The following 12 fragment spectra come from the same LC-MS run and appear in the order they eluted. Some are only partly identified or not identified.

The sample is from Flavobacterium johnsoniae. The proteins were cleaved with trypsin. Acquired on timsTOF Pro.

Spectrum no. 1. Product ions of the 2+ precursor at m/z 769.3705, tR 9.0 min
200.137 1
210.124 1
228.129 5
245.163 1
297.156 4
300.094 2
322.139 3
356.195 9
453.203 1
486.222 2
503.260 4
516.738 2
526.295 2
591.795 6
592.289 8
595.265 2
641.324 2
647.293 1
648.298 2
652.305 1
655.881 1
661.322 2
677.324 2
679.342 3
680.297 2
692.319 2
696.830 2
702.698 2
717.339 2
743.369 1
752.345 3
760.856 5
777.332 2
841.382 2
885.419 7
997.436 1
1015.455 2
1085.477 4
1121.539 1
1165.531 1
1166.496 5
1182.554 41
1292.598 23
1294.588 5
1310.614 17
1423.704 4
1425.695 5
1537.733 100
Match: NLQPAEGSTHNQNK [probable, 90%]
PTMs: none; Chemical formula: C62H100N22O24; Explained intensity: 72%; Bond coverage: 5 of 13; Protein: Large ribosomal subunit protein uL15 (rplO, A5FN02); Position in protein: 5-18; Species: Flavobacterium johnsoniae; Residues whose order the peaks leave open: P4-E6, G7-H10, N11-K14
Peaks accounted for: y4 (503.260), y8 (885.419), y11 +PAE (1182.554), y12 +Q (1310.614), y13 +L (1423.704), b3 +NLQ (356.195), y9-NH3 (997.436), y11-NH3 (1165.531), y12-H2O (1292.598), y12-NH3 2+ (647.293), b2-H2O (210.124), a2 (200.137), parent-NH3 2+ (760.856), parent (1537.733), int(QPA) (297.156)

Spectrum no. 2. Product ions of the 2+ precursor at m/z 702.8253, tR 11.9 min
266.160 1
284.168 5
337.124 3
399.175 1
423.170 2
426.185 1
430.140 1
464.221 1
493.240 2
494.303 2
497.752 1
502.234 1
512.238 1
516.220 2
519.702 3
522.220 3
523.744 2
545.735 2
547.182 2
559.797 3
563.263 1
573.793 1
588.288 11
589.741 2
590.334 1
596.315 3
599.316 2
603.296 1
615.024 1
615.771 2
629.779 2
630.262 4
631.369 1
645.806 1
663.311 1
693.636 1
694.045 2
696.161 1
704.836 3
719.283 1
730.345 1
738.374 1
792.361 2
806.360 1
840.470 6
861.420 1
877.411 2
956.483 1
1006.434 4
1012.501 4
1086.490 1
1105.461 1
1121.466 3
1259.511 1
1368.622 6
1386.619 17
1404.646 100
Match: NDYGDKLAEDHK [confident, 99%]
PTMs: none; Chemical formula: C59H89N17O23; Explained intensity: 18%; Bond coverage: 9 of 11; Protein: Small ribosomal subunit protein uS3 (rpsC, A5FMZ4); Position in protein: 26-37; Species: Flavobacterium johnsoniae; Residues whose order the peaks leave open: G4-D5, K6-L7
Peaks accounted for: y2 +HK (284.168), y7 (840.470), y9 +GD (1012.501), y10 2+ +Y (588.288), y11 2+ +D (645.806), b7 (806.360), b8 +A (877.411), b9 +E (1006.434), b10 +D (1121.466), b11 2+ +H (629.779), y2-H2O (266.160), y9-H2O 2+ (497.752), b5-H2O (547.182)

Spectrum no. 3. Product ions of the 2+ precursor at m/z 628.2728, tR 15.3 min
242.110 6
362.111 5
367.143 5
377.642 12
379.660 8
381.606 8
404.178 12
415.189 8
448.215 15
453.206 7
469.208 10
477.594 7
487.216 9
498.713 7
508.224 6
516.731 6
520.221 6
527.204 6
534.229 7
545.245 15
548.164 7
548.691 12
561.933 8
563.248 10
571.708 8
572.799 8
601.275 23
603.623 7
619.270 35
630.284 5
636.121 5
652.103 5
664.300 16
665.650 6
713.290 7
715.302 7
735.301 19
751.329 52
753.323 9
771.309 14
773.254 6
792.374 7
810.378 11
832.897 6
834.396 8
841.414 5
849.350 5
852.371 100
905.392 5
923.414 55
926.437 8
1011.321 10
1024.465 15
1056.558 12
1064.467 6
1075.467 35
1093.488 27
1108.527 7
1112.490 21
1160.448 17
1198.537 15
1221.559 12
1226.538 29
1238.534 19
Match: GSSTATSTDFD[Dehydrated]GK [likely, 80%]; else GSSTATSTD[Dehydrated]FDGK [unlikely, 5%]
Peaks accounted for, taking the likeliest candidate: y4 (448.215), y5 +D (563.248), y6 +T (664.300), y7 +S (751.329), y8 +T (852.371), y9 +A (923.414), y10 +T (1024.465), y12 +SS (1198.537), b5 (404.178), y5-H2O (545.245), y9-H2O (905.392), y9-H2O 2+ (453.206), y11-H2O (1093.488), b6-H2O (487.216), parent-H2O 2+ (619.270)

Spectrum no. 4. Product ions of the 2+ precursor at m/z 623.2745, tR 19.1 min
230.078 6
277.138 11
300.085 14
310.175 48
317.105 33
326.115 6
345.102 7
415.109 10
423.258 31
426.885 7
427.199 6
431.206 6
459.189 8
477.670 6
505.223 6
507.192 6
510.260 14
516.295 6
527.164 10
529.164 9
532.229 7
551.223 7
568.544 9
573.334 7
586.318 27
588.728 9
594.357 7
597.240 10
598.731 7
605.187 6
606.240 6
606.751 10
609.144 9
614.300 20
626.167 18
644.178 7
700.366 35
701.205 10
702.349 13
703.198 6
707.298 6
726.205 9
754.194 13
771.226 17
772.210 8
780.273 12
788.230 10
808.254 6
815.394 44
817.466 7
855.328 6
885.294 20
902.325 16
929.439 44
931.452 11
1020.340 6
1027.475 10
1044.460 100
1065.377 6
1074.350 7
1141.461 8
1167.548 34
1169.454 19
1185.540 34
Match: SNDNDNYLYK [confident, 99%]
PTMs: none; Chemical formula: C53H76N14O21; Explained intensity: 42%; Bond coverage: 7 of 9; Protein: Outer membrane receptor for ferrienterochelin and colicins (SAMN05444388_103236, A0A1M5KW87); Position in protein: 292-301; Species: Flavobacterium johnsoniae; Residues whose order the peaks leave open: S1-N2, Y9-K10
Peaks accounted for: y2 +YK (310.175), y3 +L (423.258), y4 +Y (586.318), y5 +N (700.366), y6 +D (815.394), y7 +N (929.439), y8 +D (1044.460), b3 +SND (317.105), y9-NH3 (1141.461), b3-NH3 (300.085), int(ND) (230.078), int(DND) (345.102)

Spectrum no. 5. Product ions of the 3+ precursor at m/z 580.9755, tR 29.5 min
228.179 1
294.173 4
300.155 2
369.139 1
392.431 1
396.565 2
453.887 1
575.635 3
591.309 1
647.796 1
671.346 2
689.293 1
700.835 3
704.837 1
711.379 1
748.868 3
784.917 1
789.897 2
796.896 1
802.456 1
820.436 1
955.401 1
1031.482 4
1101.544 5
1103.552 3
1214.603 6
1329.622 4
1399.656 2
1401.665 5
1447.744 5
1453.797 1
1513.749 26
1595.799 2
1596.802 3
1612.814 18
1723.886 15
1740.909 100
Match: KVLADLAMNH[Carbamidomethyl]PEAFK [possible, 55%]; else KVLADLAM[Carbamidomethyl]NHPEAFK [unlikely, 15%]
Peaks accounted for, taking the likeliest candidate: y5 (591.309), y10 (1214.603), y11 +D (1329.622), y12 2+ +A (700.835), y13 +L (1513.749), y14 +V (1612.814), b13 (1447.744), y13-NH3 2+ (748.868), y14-NH3 (1595.799), parent (1740.909), int(LAD) (300.155), y14-NH3 isotope (1596.802)

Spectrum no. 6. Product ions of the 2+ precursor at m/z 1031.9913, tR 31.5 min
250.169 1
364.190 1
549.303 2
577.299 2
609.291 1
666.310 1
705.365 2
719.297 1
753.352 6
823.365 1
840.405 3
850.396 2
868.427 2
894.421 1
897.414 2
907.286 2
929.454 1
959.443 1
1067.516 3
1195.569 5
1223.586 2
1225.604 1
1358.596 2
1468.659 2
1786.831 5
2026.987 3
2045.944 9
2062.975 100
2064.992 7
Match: YISGGVQYGANLSSGSNNFK [confident, 99%]
PTMs: none; Chemical formula: C90H135N25O31; Explained intensity: 79%; Bond coverage: 10 of 19; Protein: Iron complex outermembrane recepter protein (SAMN05444388_101451, A0A1M5GK54); Position in protein: 182-201; Species: Flavobacterium johnsoniae; Residues whose order the peaks leave open: Y1-I2, G4-V6, G9-A10, N11-L12, S16-K20
Peaks accounted for: y5 (609.291), y6 +G (666.310), y7 +S (753.352), y10 +NLS (1067.516), y12 +GA (1195.569), y17 2+ (850.396), y18 +S (1786.831), b3 +YIS (364.190), b6 +GGV (577.299), b7 +Q (705.365), b8 +Y (868.427), b12 (1223.586), y8-NH3 (823.365), y14-H2O (1468.659), a6 (549.303), parent (2062.975)

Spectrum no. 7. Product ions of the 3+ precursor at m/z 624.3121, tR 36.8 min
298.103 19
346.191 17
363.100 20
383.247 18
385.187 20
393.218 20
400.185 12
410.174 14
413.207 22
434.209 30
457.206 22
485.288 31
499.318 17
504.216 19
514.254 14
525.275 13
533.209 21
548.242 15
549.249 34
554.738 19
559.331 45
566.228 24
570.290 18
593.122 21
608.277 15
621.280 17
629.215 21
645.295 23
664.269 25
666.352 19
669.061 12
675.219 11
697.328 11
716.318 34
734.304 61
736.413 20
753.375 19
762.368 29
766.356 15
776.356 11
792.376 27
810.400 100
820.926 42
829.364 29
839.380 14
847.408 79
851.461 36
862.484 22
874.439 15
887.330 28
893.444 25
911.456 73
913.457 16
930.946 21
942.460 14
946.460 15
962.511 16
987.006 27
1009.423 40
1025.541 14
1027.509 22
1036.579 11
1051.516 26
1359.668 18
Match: LANNVGYN[Deamidated]LTGSYLNEK [possible, 40%]; else LAN[Deamidated]NVGYNLTGSYLNEK [unlikely, 30%]; else LANN[Deamidated]VGYNLTGSYLNEK [unlikely, 25%]
Protein: TonB-dependent receptor (Fjoh_2248, A5FHN6); Position in protein: 396-412; Species: Flavobacterium johnsoniae
Peaks accounted for, taking the likeliest candidate: y5 (666.352), y6 +S (753.375), y7 +G (810.400), y8 +T (911.456), y10 2+ +N[Deamidated]L (570.290), y12 +GY (1359.668), b4 (413.207), b8 (847.408), y7-H2O (792.376), y8-H2O (893.444), b9-H2O (942.460), int(NNVG) (385.187), int(NVGY) (434.209)

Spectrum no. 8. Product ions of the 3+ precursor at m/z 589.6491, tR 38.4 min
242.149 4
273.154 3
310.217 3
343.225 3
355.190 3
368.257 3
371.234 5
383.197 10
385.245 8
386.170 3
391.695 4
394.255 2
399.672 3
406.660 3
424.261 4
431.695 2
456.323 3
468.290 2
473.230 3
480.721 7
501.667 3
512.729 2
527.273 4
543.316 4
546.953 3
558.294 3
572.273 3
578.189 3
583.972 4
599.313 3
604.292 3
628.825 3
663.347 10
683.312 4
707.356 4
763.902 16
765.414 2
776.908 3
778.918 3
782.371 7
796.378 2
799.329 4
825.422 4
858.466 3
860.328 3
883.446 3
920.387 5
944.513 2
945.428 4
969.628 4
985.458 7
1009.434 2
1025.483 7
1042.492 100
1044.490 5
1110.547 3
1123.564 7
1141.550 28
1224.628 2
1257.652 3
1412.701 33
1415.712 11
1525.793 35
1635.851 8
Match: IQISALVPYH[Carbamidomethyl]FHER [unlikely, 35%]; else IQISALVPYHFH[Carbamidomethyl]ER [unlikely, 35%]
Peaks accounted for, taking the likeliest candidate: y5 (782.371), y5 2+ (391.695), y6 +Y (945.428), y7 +P (1042.492), y8 +V (1141.550), y10 2+ +AL (663.347), y11 +S (1412.701), y12 +I (1525.793), b2 +IQ (242.149), y8-H2O (1123.564), y13-H2O (1635.851), b4-H2O (424.261), parent-NH3 3+ (583.972), int(ISAL) (385.245)

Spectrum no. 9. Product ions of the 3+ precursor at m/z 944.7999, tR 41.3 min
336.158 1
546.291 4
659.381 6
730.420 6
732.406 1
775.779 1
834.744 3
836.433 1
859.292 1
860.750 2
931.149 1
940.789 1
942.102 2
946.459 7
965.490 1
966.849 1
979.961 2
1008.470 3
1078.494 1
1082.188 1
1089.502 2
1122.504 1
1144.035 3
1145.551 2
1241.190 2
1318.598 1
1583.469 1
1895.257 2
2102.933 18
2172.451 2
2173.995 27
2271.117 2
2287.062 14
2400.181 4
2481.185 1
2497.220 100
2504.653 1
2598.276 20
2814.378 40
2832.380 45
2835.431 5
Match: AYTPIIASGNNANVLHYIENNQQC[Carbamidomethyl]K [probable, 90%]
PTMs: carbamidomethylation on C24; Chemical formula: C122H190N36O40S; Explained intensity: 74%; Bond coverage: 8 of 24; Residues whose order the peaks leave open: A1-Y2, N10-K25
Peaks accounted for: y16 2+ (979.961), y17 2+ +G (1008.470), y18 +S (2102.933), y19 +A (2173.995), y20 +I (2287.062), y20 2+ (1144.035), y21 +I (2400.181), y22 +P (2497.220), y23 +T (2598.276), b3 +AYT (336.158), b5 +PI (546.291), b6 +I (659.381), b7 +A (730.420), y19-H2O 2+ (1078.494), parent (2832.380)

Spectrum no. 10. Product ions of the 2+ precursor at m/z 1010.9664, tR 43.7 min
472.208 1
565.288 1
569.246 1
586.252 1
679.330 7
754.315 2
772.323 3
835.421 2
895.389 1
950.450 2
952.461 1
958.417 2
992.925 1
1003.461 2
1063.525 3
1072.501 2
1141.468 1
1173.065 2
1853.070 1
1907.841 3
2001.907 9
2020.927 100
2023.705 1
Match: IGEN[Deamidated]GNWWIDGVDTGTSAK [likely, 80%]
Peaks accounted for: y7 (679.330), y9 +GV (835.421), y10 +D (950.450), y11 +I (1063.525), y18 (1907.841), b5 (472.208), b6 +N (586.252), b7 +W (772.323), b8 +W (958.417), b7-H2O (754.315), parent (2020.927)

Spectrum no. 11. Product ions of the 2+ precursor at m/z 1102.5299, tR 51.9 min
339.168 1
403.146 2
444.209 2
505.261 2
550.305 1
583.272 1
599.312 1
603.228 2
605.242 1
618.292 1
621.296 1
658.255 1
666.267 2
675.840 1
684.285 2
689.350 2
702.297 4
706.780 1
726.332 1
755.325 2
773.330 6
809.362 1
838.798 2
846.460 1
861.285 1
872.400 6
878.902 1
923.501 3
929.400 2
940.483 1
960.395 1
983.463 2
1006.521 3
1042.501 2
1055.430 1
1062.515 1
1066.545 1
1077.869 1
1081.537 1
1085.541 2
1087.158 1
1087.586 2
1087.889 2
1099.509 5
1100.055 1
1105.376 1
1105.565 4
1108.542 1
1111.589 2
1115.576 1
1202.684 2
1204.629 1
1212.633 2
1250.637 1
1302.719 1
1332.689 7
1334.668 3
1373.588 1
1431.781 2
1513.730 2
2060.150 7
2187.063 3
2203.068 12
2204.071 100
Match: AEEGDTVAVGAVVC[Carbamidomethyl]LIDTDAAK [probable, 90%]
PTMs: carbamidomethylation on C14; Chemical formula: C92H154N24O36S; Explained intensity: 58%; Bond coverage: 8 of 21; Residues whose order the peaks leave open: A1-T6, G10-A11, V13-C14, L15-D17, T18-K22
Peaks accounted for: y5 (505.261), y8 +LID (846.460), y10 +VC[Carbamidomethyl] (1105.565), y11 +V (1204.629), y13 +GA (1332.689), b6 (603.228), b7 +V (702.297), b8 +A (773.330), b9 +V (872.400), b7-H2O (684.285), b8-H2O (755.325), parent (2204.071)

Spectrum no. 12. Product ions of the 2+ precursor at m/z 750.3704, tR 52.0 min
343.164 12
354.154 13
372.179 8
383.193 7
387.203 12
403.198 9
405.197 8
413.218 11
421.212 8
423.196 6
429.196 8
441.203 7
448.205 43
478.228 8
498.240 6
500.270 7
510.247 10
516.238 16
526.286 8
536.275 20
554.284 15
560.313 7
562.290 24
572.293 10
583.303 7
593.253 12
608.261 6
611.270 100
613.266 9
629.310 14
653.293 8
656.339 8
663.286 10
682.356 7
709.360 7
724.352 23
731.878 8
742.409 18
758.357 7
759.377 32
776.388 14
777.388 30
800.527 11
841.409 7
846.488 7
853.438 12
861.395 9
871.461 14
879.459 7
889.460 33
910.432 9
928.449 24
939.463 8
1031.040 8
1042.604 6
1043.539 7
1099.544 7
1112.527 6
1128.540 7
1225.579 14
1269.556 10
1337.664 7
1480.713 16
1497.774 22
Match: ELESIGFIYN[Deamidated]GIGS [probable, 95%]
PTMs: deamidation on N10; Chemical formula: C68H102N14O24; Explained intensity: 42%; Bond coverage: 7 of 13; Protein: UDP-glucose 6-dehydrogenase (SAMN05444388_103348, A0A1M5L612); Position in protein: 450-463; Species: Flavobacterium johnsoniae; Residues whose order the peaks leave open: E1-E3, S4-I5, N10-I12, G13-S14
Peaks accounted for: y5 (448.205), y6 +Y (611.270), y7 +I (724.352), y9 +GF (928.449), y11 +SI (1128.540), b3 +ELE (372.179), b5 +SI (572.293), b6 +G (629.310), b7 +F (776.388), b8 +I (889.460), b12 (1337.664), y6-H2O (593.253), y9-H2O (910.432), b4-H2O (441.203), b5-H2O (554.284), b7-H2O (758.357), b8-H2O (871.461), int(N[Deamidated]GIG) (343.164)